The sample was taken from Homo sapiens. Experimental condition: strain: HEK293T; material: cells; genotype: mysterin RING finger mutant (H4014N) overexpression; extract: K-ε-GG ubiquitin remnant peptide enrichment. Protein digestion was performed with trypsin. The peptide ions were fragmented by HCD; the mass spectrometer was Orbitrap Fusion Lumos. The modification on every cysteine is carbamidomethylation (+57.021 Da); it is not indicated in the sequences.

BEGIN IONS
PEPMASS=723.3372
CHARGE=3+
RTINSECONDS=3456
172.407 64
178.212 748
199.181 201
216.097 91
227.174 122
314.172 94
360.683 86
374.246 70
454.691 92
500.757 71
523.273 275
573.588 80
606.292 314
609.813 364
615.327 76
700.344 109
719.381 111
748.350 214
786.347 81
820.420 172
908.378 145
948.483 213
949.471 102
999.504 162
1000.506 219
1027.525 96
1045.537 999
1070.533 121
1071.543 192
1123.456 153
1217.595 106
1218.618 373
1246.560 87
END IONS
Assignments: 606.292 -> y5; 719.381 -> y6; 820.420 -> y7; 948.483 -> y9; 1045.537 -> y10; 523.273 -> y10(2+); 748.350 -> b5; 908.378 -> b6; 454.691 -> b6(2+); 1123.456 -> b8; 1027.525 -> y10-18; 216.097 -> SQ internal
Candidate sequences:
1. MK[GG]CTLCSQPGATIGCEIK (0.90)
Modified residues: a diglycine remnant of ubiquitin on K2
Elemental formula: C87H150N26O30S4
Matched intensity: 45%
Cleavages seen: 7 of 17
From protein: PHD finger protein 6 (PHF6, Q8IWS0)
Position in protein: 278-295
Species: Homo sapiens
Neutral mass: 2166.990 Da
Order taken from the database: M1-L5, S7-Q8, G10-A11, G14-K18